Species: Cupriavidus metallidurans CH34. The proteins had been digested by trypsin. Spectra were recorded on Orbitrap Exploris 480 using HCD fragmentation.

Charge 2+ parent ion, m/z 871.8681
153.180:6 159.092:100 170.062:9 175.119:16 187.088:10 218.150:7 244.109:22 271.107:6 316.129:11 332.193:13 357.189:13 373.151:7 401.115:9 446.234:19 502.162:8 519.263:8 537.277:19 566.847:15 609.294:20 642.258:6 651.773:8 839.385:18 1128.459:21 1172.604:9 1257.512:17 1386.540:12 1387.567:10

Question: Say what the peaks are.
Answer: 218.15 is y2, 332.19 is y3, 446.23 is y4, 609.29 is y5, 839.39 is y7, 1128.46 is y9, 1257.51 is y10, 1386.54 is y11, 357.19 is b3, 244.11 is GW internal, 316.13 is WE internal, 373.15 is GWE internal, 159.09 is W immonium

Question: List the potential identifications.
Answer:
1. LGWEEC[+57.0215]ETEYNNAK | near certain, 99%

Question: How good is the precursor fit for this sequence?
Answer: Theory gives m/z 871.8700; the error is then -2.1 ppm.